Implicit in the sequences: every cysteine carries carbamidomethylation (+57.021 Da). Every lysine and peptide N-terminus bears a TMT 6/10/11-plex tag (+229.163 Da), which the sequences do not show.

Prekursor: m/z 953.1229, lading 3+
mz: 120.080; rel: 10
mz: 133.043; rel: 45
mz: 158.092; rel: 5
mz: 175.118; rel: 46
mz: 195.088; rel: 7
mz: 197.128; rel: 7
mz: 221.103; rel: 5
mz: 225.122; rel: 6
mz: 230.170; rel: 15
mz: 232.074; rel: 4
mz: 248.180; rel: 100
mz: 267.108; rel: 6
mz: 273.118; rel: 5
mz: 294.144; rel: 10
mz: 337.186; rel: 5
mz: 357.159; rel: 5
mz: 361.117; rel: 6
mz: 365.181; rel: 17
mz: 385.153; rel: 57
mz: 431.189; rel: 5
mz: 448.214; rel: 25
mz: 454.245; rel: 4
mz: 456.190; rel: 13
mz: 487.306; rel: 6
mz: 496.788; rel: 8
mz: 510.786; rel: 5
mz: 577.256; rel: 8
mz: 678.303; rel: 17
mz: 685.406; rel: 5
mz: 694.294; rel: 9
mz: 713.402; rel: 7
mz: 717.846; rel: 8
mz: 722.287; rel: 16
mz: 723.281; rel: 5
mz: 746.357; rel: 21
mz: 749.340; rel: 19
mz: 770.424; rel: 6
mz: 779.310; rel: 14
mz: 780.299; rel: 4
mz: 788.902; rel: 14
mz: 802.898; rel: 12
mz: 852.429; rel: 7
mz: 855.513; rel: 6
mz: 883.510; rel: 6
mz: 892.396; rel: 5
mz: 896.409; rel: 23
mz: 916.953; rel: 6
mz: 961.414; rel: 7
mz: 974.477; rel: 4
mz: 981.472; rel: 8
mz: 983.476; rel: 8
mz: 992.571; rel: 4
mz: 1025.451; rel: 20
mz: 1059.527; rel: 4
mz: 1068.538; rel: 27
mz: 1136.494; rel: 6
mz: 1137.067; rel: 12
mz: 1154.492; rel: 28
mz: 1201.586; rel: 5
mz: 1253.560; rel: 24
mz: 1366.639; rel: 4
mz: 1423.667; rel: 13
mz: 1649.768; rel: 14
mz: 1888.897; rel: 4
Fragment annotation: 175.118 [y1], 448.214 [y4], 577.256 [y5], 678.303 [y6], 749.340 [y7], 896.409 [y8], 1025.451 [y9], 1154.492 [y10], 1253.560 [y11], 1366.639 [y12], 1423.667 [y13], 1649.768 [y15], 717.846 [b11 2+], 746.357 [b12 2+], 802.898 [b13 2+], 852.429 [b14 2+], 916.953 [b15 2+], 981.472 [b16 2+], 158.092 [y1-NH3], 273.118 [y2-NH3], 431.189 [y4-NH3], 1888.897 [y18-H2O], 195.088 [HG internal], 232.074 [CA internal], 267.108 [EH internal], 361.117 [CAE internal], 120.080 [F immonium], 133.043 [C(cam) immonium], 230.170 [intact tag]
First choice: Q(-nh3)LCAEHGISPEGIVEEFATEGTDR
Confidence in the match: 0.65
Observed mass: 2856.347 Da

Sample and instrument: The sample was sourced from Homo sapiens. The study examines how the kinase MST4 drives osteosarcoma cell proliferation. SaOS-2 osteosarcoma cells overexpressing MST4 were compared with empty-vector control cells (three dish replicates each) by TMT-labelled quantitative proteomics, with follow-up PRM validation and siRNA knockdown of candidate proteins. Recorded for this sample: strain: SaOS-2; material: osteosarcoma cells; tmt mix: MST4 overexpression and empty vector control, three replicates each. Cleavage enzyme: trypsin. Spectra from Orbitrap Fusion, fragmentation method HCD.